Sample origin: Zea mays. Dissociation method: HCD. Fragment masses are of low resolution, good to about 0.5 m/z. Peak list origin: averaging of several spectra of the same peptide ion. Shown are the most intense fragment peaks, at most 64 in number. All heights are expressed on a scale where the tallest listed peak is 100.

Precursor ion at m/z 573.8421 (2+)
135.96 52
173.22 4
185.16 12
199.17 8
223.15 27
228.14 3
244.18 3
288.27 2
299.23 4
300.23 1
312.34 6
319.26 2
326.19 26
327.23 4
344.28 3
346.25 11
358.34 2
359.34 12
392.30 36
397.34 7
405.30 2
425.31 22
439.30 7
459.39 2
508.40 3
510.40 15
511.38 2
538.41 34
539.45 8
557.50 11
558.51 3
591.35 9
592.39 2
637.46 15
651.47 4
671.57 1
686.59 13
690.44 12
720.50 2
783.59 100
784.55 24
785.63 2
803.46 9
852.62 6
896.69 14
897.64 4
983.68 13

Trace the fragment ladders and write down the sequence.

Converting the precursor at m/z 573.8421 (2+) to neutral mass gives 1145.670 Da.

y series (read from the C-terminus; start 19.018, water plus a proton):
y? 359.34: +340.32 = unidentified residues
y? 557.50: +198.16 = tentatively P + T, or V + V, order unknown
y? 686.59: +129.09 = E
y? 783.59: +97.00 = P
y? 896.69: +113.10 = L/I
y? 983.68: +86.99 = S
Remainder from the last y ion to MH+: 163.00 = Y

Reading, N- to C-terminus: YSLPE[198.16 Da][340.32 Da] (unresolved stretches are given as masses). L stands for leucine or isoleucine, which have the same mass.

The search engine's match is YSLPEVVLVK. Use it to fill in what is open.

The gap of 198.16 is VV, calculated 198.137.
The gap of 340.32 is LVK, calculated 340.247.
Whole peptide: calculated 1145.670 Da, measured 1145.670.

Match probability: 99%
Labelled peaks:
mz,ion
359.34,y3
557.50,y5
686.59,y6
783.59,y7
392.30,y7^2
896.69,y8
983.68,y9
346.25,b3-H2O
223.15,a2
558.51,y5 iso1
784.55,y7 iso1
897.64,y8 iso1